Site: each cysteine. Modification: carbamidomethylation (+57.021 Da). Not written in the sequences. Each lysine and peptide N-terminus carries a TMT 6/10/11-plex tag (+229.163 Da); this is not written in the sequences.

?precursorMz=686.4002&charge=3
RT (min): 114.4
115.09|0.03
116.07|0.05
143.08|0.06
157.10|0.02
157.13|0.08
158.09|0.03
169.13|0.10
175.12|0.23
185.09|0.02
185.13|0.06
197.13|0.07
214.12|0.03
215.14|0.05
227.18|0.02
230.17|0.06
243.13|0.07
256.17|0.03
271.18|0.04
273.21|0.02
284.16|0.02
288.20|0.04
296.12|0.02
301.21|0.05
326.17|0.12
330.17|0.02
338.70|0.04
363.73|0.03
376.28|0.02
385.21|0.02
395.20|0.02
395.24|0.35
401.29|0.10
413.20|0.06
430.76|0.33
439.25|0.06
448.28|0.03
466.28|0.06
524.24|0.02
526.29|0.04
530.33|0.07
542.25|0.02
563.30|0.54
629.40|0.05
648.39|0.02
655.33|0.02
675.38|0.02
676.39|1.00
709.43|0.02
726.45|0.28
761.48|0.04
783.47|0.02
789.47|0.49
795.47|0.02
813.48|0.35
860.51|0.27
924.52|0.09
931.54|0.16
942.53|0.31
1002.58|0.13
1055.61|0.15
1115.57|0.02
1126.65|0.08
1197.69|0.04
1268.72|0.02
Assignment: AFDLLAAAIESPVELIR (near certain)
Elemental formula: C92[13C]4H158N21[15N]O27; Theoretical neutral mass: 2056.1771 Da; Precursor mass error: +0.8 ppm; Bond coverage: 16 of 16
Fragment ions: 676.39 -> b4, 563.30 -> b3, 789.47 -> b5, 813.48 -> y7, 942.53 -> y8, 726.45 -> y6, 860.51 -> b6, 175.12 -> y1, 931.54 -> b7, 1055.61 -> y9, 1002.58 -> b8, 326.17 -> internal PVE, 401.29 -> y3, 169.13 -> internal PV-CO, 924.52 -> y8-H2O, 157.13 -> internal LA-CO, 1126.65 -> y10, 243.13 -> internal IE, 197.13 -> internal PV, 530.33 -> y4, 439.25 -> internal PVEL, 230.17 -> intact tag, 143.08 -> internal AA, 185.13 -> internal LA, 413.20 -> internal ESPV, 215.14 -> internal IE-CO, 301.21 -> b1, 629.40 -> y5, 288.20 -> y2, 271.18 -> y2-NH3, 761.48 -> a5, 1197.69 -> y11, 448.28 -> b2, 363.73 -> y6++, 214.12 -> internal AAA, 158.09 -> y1-NH3, 115.09 -> internal AA-CO, 256.17 -> internal LAA, 1268.72 -> y12, 284.16 -> internal SPV, 227.18 -> internal LL, 185.09 -> internal SP, 795.47 -> y7-H2O, 709.43 -> y6-NH3, 273.21 -> a1, 648.39 -> a4, 330.17 -> internal IES, 385.21 -> internal AAIE, 157.10 -> internal SP-CO

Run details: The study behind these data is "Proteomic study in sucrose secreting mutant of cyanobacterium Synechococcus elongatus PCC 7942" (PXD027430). Species sampled: Synechococcus elongatus PCC 7942 = FACHB-805. Experimental condition: strain: PCC 7942. The proteins underwent trypsin digestion. For these measurements the instrument was Q Exactive HF.